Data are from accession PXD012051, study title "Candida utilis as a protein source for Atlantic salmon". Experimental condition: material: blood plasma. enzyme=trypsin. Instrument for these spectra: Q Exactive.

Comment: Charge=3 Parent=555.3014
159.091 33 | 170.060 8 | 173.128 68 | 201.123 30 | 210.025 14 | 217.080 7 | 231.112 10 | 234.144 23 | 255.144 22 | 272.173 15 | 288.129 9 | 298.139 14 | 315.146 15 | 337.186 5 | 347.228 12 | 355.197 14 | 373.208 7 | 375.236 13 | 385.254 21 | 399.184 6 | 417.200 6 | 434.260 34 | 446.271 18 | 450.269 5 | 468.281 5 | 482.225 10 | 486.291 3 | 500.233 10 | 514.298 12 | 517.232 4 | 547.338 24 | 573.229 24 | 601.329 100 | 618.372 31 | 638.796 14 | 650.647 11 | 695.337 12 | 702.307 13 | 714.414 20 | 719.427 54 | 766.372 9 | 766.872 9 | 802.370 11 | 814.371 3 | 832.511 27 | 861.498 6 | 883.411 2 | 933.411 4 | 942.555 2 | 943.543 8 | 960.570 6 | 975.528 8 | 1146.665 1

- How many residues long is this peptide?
  Residues: 15.

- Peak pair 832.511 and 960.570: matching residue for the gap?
  The gap amounts to 128.059; the matching residue is glutamine (Q) at residue mass 128.059.

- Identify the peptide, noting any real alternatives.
  DSITTWQITAISLSK - high

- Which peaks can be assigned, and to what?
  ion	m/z
Imm-W	159.091
y2	234.144
b3-H2O	298.139
y3	347.228
internal TAIS	373.208
b4-H2O	399.184
b4	417.200
y4	434.260
b5-H2O	500.233
y5	547.338
y7	719.427
b7-H2O	814.371
y8	832.511
y9-H2O	942.555
y9-NH3	943.543
y9	960.570

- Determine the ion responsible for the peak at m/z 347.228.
  That peak, m/z 347.228, is y3: the last 3 residues (LSK), charge 1+.

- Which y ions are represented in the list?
  y2, y3, y4, y5, y7, y8 and y9.

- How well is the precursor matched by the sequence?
  The theoretical m/z is 555.3016, which gives an error of -0.3 ppm.

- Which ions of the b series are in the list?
  b4.